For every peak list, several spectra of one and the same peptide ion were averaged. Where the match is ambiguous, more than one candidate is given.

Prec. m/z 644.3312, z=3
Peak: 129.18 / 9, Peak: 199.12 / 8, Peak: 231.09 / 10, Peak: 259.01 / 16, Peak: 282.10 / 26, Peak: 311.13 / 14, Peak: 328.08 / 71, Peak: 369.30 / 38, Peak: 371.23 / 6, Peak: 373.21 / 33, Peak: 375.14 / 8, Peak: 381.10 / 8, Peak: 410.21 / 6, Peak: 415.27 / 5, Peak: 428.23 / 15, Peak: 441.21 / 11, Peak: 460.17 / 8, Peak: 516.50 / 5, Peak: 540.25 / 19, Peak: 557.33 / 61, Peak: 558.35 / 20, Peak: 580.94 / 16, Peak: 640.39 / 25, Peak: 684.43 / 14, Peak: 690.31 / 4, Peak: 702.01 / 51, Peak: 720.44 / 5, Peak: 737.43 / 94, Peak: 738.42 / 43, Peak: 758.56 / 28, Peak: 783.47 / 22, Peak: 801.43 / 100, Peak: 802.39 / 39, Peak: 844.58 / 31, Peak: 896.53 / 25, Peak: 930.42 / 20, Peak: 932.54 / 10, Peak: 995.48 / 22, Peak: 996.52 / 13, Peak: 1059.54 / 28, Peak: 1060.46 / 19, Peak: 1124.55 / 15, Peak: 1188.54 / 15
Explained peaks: y3 +VVR (373.21), y5 +LA (557.33), y7 +PM(+15.99) (801.43), y8 +E (930.42), y9 +E (1059.54), y10 +E (1188.54), b3 +(+42.01)-ATI (328.08), y5-NH3 (540.25), y7-H2O (783.47), b4-NH3 (410.21), y5 isotope (558.35), y9 isotope (1060.46)
Suggested sequence: (+42.01)-ATIVNTTEEEPM(+15.99)LAVVR - highly likely
Formula: C82H139N21O30S; Calculated monoisotopic mass: 1929.9717 Da; Backbone bonds with an ion: 7 of 16; Stretches of unproven order: A1-I3, V4-T7, P11-M12, L13-A14, V15-R17

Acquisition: Sampled organism(s): Zea mays. Ions fragmented via HCD. Fragments were measured at unit resolution, so match them within 0.5 m/z.